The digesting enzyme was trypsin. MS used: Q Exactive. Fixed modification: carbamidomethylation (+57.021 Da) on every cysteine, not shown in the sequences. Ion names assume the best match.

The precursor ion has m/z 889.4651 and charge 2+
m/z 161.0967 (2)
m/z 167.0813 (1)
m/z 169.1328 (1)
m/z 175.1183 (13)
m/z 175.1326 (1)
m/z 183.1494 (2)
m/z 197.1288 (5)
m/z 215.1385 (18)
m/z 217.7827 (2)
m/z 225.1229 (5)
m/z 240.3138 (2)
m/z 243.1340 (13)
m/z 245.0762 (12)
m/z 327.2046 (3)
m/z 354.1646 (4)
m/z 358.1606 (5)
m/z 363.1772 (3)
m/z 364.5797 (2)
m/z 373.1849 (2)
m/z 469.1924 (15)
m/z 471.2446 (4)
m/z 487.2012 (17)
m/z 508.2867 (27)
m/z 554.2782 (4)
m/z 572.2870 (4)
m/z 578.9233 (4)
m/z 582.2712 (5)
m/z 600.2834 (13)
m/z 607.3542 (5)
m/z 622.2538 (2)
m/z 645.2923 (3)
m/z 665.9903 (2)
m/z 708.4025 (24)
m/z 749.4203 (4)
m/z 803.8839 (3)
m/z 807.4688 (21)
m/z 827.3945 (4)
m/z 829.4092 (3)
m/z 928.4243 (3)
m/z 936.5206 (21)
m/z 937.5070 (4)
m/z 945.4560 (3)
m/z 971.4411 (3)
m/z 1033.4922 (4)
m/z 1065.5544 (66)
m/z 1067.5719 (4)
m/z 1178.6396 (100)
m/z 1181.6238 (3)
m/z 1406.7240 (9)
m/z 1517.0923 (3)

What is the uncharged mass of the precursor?
The neutral mass is 1776.916 Da, from (m/z − 1.00728) × 2.

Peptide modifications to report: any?
Negative.

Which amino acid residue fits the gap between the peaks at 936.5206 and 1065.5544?
The step is 129.0338; glutamate (E) has residue mass 129.0426 and matches it.

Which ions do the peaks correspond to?
mz,ion
175.1183,y1 +R
508.2867,y4 +GYI
607.3542,y5 +V
708.4025,y6 +T
807.4688,y7 +V
936.5206,y8 +E
1065.5544,y9 +E
1178.6396,y10 +I
243.1340,b2 +EI
487.2012,b4 +ED
600.2834,b5 +I
225.1229,b2-H2O
354.1646,b3-H2O
469.1924,b4-H2O
582.2712,b5-H2O
215.1385,a2
572.2870,a5
245.0762,internal ED
358.1606,internal IED
471.2446,internal IEDI

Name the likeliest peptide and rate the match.
EIEDIIEEVTVGYIR
Confidence: 99%

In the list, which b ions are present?
b2, b4 and b5.

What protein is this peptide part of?
Ras GTPase-activating-like protein IQGAP2 (IQGAP2, Q13576), residues 639 to 653.